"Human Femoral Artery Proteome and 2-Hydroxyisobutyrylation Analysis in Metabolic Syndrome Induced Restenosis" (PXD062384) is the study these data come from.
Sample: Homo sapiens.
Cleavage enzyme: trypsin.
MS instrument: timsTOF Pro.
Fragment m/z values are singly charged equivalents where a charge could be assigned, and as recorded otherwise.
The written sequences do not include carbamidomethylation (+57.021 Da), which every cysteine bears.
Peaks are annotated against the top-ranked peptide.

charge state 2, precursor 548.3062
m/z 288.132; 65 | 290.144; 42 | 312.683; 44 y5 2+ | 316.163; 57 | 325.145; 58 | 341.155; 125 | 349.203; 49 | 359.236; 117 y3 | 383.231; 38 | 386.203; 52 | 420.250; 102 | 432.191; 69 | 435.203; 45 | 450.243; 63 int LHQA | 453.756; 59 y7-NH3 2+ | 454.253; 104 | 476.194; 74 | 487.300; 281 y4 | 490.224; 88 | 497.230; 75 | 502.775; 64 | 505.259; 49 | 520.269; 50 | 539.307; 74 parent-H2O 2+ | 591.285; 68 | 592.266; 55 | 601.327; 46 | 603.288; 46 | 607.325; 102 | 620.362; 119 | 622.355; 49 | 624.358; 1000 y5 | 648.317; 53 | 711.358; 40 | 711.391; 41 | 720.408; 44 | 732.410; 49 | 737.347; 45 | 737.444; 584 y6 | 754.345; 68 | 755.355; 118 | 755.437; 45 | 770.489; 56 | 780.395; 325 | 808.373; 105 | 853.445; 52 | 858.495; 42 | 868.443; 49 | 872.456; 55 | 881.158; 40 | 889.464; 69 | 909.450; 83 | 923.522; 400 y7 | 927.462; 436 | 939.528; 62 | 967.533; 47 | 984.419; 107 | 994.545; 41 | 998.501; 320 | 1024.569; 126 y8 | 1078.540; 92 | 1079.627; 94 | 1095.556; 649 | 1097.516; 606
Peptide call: ATWLHQALR (high)
Modified residues: none | Precursor error: -0.6 ppm | Share of listed intensity explained: 33% | Bonds covered: 6 of 8 | Neutral mass: 1094.598 Da | Stretches of unproven order: A7-R9